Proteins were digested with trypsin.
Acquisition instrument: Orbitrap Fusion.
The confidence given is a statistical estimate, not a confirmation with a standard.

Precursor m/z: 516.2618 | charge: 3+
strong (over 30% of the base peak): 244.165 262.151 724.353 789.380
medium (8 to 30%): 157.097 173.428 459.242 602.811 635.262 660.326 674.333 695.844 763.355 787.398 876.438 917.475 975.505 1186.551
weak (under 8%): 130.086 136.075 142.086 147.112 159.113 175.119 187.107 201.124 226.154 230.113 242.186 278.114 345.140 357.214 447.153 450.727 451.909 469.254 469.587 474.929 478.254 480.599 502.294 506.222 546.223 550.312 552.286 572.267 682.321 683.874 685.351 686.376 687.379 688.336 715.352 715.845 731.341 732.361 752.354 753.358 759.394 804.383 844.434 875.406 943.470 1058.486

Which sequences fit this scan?
VGADTQVIKEEDSR - 0.99

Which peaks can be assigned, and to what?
{"157.097": "b(2)", "175.119": "y(1)", "230.113": "int. TQ", "242.186": "int. IK", "262.151": "y(2)", "345.140": "int. DTQ", "506.222": "y(4)", "552.286": "y(9)(2+)", "572.267": "b(6)", "602.811": "y(10)(2+)", "635.262": "y(5)", "660.326": "y(11)(2+)", "695.844": "y(12)(2+)", "715.352": "y(13)-H2O(2+)", "715.845": "y(13)-NH3(2+)", "724.353": "y(13)(2+)", "763.355": "y(6)", "876.438": "y(7)", "975.505": "y(8)"}